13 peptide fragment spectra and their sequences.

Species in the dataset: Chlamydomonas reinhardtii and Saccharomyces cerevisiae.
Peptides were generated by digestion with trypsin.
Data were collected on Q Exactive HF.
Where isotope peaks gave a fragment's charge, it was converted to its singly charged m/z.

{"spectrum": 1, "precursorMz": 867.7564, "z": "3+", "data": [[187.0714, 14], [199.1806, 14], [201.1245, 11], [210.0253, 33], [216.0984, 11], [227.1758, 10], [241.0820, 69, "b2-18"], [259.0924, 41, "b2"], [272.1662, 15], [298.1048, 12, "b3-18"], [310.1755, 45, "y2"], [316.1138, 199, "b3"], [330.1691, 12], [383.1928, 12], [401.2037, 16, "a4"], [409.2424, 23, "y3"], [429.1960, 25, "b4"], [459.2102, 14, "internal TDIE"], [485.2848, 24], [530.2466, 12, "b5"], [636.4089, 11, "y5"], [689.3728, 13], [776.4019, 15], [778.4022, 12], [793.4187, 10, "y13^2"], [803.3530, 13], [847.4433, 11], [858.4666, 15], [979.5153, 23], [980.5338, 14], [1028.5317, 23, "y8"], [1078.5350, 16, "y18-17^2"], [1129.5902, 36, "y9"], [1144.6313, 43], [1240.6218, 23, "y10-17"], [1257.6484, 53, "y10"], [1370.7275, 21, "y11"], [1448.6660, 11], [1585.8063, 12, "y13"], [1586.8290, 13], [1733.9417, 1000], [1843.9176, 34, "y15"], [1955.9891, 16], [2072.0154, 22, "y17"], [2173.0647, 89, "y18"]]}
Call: [Acetyl]-SEGITDIEESQIQTNYDKVVYK
Estimated confidence: 99%
Could also be: none close
Formula: C113H177N27O43
Calculated mass: 2600.2494 Da
Share of listed intensity explained: 37%
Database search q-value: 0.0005

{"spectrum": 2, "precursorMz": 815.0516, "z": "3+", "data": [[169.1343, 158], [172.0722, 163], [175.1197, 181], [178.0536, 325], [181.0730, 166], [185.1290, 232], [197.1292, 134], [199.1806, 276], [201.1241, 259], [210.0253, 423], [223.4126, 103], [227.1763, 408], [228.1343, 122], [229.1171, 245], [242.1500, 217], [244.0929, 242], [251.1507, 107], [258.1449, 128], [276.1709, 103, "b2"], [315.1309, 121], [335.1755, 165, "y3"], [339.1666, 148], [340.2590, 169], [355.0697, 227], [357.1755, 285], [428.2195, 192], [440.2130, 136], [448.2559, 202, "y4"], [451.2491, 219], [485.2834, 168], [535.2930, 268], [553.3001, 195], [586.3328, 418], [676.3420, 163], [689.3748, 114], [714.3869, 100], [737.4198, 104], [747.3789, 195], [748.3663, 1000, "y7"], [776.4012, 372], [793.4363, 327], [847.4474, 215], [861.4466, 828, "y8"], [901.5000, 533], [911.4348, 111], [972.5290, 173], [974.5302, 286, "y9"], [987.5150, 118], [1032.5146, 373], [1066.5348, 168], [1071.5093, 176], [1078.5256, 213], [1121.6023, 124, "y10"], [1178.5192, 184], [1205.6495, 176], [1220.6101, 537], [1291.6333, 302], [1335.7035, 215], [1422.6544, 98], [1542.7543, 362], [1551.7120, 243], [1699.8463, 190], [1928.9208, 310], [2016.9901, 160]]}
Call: FKNTYEYEC[Carbamidomethyl]SFLLGENIGMK
Estimated confidence: 90%
Could also be: none close
Formula: C110H163N25O34S2
Calculated mass: 2442.1236 Da
Share of listed intensity explained: 18%
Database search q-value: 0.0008

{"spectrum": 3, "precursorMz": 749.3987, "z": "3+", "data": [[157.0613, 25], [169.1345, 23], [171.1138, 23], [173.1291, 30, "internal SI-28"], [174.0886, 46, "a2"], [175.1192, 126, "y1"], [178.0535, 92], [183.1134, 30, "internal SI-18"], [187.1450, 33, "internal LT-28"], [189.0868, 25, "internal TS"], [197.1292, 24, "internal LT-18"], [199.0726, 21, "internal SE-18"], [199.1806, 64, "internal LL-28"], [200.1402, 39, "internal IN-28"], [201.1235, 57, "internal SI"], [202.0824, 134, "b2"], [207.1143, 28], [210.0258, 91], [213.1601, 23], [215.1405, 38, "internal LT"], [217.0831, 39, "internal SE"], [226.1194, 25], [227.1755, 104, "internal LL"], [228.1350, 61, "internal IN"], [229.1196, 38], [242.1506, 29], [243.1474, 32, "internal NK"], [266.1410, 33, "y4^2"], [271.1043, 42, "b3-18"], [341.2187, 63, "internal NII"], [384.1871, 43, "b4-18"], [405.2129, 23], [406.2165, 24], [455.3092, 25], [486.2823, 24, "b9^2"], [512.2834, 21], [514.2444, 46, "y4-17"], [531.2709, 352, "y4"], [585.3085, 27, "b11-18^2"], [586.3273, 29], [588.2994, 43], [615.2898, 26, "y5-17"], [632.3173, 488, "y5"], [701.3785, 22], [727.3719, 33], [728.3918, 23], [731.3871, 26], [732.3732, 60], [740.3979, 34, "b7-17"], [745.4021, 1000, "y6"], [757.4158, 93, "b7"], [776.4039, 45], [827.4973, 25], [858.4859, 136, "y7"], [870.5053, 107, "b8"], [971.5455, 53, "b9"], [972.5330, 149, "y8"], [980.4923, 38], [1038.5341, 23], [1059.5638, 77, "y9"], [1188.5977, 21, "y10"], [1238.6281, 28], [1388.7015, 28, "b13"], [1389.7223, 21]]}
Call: NSSINKLLTSESNIITPC[Carbamidomethyl]VR
Estimated confidence: 99%
Could also be: none close
Formula: C94H164N28O33S
Calculated mass: 2245.1736 Da
Share of listed intensity explained: 81%
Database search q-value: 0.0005

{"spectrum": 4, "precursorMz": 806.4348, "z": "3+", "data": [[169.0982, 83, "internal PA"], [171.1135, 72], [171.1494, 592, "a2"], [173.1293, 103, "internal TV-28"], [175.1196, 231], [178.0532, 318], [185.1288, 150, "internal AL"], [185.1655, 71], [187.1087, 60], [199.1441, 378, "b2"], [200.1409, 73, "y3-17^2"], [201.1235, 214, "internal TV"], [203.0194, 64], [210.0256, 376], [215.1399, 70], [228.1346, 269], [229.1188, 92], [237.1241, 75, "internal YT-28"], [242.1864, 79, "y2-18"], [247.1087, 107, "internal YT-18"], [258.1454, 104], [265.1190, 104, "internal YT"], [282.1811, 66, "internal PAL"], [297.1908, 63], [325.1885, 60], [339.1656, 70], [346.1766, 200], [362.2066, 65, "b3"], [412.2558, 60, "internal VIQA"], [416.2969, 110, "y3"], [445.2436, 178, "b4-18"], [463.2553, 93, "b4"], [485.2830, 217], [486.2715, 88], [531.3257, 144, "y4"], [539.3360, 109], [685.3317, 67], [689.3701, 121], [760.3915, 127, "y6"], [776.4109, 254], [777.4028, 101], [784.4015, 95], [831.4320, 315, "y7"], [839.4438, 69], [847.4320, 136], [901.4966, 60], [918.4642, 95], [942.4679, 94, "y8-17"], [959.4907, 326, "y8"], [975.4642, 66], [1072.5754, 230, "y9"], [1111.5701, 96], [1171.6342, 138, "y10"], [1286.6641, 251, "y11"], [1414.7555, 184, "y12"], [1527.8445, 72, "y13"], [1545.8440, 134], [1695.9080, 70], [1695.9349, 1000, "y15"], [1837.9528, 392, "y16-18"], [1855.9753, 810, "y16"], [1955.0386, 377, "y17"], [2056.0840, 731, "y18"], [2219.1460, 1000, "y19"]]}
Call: VVYTVC[Carbamidomethyl]PALKDVIQANDDRLK
Estimated confidence: 99%
Could also be: none close
Formula: C106H177N29O33S
Calculated mass: 2416.2784 Da
Share of listed intensity explained: 69%
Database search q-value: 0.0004

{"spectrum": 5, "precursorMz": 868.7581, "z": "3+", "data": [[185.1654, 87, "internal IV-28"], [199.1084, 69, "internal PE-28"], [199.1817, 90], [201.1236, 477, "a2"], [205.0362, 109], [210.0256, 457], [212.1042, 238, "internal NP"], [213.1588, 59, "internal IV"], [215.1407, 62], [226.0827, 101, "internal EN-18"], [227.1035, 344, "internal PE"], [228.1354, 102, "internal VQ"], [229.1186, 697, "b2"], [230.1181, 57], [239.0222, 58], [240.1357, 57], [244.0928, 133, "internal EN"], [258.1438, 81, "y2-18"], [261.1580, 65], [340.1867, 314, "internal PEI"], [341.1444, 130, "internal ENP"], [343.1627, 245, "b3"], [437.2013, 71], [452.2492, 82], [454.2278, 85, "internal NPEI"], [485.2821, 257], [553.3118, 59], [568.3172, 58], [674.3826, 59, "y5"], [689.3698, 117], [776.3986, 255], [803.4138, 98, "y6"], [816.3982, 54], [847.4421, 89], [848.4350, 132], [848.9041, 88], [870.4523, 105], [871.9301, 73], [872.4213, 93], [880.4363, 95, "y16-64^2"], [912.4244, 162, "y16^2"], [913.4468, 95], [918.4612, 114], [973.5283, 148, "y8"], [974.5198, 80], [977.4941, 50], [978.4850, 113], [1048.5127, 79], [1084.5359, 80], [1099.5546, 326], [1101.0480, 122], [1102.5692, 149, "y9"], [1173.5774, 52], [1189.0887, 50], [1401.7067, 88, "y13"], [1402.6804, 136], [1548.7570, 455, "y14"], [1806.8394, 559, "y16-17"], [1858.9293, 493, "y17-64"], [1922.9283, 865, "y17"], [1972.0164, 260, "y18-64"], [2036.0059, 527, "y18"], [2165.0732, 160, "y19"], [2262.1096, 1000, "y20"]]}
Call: VENPEIVQM[Oxidation]FGGNAEGLERELEK
Estimated confidence: 99%
Could also be: none close
Formula: C111H178N30O40S
Calculated mass: 2603.2537 Da
Share of listed intensity explained: 69%
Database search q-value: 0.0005

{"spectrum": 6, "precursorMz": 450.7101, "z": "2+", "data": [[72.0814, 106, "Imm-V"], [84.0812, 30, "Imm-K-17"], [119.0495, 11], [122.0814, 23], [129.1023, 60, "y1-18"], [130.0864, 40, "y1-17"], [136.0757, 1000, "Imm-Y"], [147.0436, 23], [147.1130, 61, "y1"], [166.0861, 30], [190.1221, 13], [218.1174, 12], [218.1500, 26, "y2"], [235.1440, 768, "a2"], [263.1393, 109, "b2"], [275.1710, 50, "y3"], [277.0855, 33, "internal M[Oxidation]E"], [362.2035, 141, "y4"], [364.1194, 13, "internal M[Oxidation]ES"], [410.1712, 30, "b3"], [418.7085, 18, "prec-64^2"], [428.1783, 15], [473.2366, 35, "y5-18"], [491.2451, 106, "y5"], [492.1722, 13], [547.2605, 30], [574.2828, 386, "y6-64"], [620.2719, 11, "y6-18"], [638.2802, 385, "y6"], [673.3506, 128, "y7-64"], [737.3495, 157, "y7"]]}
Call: YVM[Oxidation]ESGAK
Estimated confidence: 99%
Could also be: none close
Formula: C38H61N9O14S
Calculated mass: 899.4059 Da
Share of listed intensity explained: 96%
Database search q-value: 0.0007

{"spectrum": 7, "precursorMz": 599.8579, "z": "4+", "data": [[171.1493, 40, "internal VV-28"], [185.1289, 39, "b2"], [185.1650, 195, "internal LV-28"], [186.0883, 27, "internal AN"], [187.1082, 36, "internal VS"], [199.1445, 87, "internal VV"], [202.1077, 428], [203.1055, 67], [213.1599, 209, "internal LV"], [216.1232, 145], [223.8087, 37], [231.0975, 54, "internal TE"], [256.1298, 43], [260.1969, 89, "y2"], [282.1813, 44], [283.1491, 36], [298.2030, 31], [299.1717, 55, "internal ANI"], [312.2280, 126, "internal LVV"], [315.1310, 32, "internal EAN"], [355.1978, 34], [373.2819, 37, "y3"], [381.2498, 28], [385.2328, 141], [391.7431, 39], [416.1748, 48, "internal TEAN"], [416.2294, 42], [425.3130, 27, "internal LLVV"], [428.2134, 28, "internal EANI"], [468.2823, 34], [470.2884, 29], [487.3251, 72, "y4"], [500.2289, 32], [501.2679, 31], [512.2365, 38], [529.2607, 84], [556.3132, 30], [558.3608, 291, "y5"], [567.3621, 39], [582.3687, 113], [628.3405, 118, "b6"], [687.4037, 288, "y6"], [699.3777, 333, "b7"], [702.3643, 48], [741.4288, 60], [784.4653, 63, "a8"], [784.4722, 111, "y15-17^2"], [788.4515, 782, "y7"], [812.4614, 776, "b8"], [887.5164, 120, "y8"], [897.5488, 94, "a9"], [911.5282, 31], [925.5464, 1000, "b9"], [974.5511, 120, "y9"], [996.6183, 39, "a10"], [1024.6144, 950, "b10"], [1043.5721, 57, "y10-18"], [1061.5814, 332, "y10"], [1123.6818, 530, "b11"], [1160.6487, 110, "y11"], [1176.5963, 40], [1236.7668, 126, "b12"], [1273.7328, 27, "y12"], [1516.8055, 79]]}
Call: ALTRGEALLVVLVSSVTEANIIK
Estimated confidence: 99%
Could also be: none close
Formula: C107H190N28O33
Calculated mass: 2395.4050 Da
Share of listed intensity explained: 81%
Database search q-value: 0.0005

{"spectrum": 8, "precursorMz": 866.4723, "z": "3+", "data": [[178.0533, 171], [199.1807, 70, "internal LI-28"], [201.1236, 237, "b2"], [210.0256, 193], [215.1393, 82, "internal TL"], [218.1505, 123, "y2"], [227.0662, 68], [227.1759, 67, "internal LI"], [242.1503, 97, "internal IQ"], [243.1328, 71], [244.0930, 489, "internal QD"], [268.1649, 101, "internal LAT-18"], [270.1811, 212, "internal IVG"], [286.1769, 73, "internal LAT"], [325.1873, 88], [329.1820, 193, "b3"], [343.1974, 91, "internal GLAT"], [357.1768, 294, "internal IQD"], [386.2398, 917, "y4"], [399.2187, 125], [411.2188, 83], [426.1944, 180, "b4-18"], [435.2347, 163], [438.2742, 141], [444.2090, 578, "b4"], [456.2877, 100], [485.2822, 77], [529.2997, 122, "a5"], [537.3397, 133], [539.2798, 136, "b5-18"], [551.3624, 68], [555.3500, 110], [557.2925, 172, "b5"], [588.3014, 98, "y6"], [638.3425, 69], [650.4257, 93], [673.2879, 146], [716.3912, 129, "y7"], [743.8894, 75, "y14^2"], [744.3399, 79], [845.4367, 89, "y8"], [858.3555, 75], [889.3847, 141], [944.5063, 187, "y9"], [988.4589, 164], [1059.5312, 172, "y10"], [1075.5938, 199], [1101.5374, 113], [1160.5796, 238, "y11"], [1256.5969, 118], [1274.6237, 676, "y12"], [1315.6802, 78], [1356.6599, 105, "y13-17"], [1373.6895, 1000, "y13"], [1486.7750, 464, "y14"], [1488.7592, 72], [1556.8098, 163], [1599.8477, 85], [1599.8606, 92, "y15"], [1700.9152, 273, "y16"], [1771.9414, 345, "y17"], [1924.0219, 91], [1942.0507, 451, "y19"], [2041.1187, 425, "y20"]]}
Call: SIQDIVGLATLIVNTDVEKSDPAAK
Estimated confidence: 99%
Could also be: none close
Formula: C113H193N29O40
Calculated mass: 2596.3960 Da
Share of listed intensity explained: 73%
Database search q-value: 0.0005

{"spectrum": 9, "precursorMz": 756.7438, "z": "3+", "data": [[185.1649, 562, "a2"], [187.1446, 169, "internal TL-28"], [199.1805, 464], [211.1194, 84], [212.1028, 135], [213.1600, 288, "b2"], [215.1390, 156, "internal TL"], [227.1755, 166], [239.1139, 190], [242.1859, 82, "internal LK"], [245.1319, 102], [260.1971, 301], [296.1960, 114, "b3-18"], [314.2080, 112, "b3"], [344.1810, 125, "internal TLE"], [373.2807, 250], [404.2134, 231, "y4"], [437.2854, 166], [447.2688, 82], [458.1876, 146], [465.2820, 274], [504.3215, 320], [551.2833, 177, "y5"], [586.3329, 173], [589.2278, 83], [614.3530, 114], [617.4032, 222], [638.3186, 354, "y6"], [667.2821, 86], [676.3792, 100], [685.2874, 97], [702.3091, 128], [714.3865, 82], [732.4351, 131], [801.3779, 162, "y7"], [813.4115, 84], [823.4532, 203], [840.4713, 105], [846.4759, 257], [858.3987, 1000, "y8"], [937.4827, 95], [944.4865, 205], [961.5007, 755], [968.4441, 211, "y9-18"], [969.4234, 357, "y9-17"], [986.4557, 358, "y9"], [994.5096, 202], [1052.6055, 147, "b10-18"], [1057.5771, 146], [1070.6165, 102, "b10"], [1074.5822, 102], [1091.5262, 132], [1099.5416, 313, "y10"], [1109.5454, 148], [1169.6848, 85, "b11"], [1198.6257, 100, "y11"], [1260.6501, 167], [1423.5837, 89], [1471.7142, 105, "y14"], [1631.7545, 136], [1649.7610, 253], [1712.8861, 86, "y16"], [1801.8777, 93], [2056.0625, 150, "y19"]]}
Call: LVTLELKDGTVLQGYSFGAEK
Estimated confidence: 99%
Could also be: none close
Formula: C103H166N24O33
Calculated mass: 2267.2049 Da
Share of listed intensity explained: 44%
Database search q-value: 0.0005

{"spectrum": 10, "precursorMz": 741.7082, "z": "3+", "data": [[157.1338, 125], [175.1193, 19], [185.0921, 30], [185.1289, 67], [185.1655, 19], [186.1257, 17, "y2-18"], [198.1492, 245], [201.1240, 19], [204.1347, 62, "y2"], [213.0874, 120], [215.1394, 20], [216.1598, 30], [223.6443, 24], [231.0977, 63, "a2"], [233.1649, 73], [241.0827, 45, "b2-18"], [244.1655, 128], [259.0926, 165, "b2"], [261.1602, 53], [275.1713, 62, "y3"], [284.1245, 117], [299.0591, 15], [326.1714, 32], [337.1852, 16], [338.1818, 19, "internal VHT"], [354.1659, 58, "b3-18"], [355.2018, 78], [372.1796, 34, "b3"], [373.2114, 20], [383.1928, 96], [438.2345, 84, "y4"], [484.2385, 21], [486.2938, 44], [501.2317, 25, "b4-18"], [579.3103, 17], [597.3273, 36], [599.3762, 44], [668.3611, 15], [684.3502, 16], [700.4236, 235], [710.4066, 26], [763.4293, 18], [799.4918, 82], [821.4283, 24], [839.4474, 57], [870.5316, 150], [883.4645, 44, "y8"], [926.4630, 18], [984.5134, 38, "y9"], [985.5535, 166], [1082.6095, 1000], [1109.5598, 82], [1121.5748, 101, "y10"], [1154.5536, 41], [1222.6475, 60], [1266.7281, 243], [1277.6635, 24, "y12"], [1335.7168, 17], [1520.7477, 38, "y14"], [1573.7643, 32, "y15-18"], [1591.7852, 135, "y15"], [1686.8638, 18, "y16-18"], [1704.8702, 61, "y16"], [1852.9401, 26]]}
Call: EEIFIANEGVHTGQFIYAGK
Estimated confidence: 99%
Could also be: none close
Formula: C102H151N25O31
Calculated mass: 2222.1008 Da
Share of listed intensity explained: 23%
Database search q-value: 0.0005

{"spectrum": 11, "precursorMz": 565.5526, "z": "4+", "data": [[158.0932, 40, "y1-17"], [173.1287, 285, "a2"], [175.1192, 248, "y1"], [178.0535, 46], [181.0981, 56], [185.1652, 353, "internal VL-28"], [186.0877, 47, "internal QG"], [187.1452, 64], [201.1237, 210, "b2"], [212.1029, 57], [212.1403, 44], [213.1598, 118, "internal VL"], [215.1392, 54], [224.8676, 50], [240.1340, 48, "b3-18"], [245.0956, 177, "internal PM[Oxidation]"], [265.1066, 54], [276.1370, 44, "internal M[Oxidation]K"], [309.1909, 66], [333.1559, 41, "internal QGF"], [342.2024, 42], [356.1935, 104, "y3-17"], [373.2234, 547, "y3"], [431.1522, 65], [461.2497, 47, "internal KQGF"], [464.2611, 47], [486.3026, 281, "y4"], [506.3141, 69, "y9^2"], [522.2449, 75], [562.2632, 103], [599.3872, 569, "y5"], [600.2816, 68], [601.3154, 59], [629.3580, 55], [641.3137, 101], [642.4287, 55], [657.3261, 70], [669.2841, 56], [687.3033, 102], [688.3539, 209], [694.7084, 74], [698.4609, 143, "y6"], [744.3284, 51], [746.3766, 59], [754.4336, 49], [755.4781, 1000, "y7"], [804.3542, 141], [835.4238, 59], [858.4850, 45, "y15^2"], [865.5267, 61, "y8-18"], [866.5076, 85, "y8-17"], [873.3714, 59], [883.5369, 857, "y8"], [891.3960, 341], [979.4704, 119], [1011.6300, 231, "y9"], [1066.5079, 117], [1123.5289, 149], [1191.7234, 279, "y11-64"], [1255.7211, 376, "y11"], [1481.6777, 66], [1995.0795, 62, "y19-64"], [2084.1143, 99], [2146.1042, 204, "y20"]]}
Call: ISGGNDKQGFPM[Oxidation]KQGVLLPTR
Estimated confidence: 98%
Could also be: none close
Formula: C98H163N29O30S
Calculated mass: 2258.1841 Da
Share of listed intensity explained: 69%
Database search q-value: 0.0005

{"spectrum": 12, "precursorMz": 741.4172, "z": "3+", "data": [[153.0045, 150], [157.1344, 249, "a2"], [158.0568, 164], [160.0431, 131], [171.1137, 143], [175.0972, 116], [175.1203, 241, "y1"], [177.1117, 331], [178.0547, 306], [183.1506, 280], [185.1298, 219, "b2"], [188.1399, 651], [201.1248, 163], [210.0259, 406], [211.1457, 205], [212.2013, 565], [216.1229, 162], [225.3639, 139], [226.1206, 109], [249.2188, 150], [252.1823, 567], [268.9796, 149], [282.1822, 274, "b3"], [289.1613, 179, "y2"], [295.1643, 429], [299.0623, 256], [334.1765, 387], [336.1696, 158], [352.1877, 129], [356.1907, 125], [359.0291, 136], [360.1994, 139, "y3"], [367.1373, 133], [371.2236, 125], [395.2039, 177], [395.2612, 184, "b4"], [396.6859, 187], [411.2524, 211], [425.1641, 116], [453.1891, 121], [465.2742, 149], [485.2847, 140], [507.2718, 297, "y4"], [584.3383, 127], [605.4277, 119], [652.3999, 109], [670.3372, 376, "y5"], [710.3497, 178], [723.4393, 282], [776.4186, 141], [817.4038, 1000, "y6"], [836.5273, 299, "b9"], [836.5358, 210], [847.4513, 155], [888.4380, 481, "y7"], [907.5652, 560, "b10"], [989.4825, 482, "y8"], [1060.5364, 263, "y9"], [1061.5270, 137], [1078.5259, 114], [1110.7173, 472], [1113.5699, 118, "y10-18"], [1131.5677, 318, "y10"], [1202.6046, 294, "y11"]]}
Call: ALPIALGTVAIAAATAFYFANR
Estimated confidence: 99%
Could also be: none close
Formula: C105H164N26O27
Calculated mass: 2221.2259 Da
Share of listed intensity explained: 38%
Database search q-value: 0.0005

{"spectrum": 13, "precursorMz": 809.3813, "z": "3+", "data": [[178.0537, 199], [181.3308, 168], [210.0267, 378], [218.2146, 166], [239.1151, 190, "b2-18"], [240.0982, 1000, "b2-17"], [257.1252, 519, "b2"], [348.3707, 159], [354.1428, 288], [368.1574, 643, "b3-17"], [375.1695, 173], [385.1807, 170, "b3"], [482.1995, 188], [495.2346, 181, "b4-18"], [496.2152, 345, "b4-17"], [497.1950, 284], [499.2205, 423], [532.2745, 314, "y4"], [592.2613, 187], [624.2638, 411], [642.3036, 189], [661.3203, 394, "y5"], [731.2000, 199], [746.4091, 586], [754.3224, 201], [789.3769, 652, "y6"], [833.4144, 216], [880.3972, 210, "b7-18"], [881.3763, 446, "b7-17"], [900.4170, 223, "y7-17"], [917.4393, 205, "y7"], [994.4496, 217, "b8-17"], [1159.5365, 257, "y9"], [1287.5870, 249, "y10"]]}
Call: QQQQQEQLQQNQQQEEQQK
Estimated confidence: 90%
Could also be: none close
Formula: C96H156N34O40
Calculated mass: 2425.1218 Da
Share of listed intensity explained: 58%
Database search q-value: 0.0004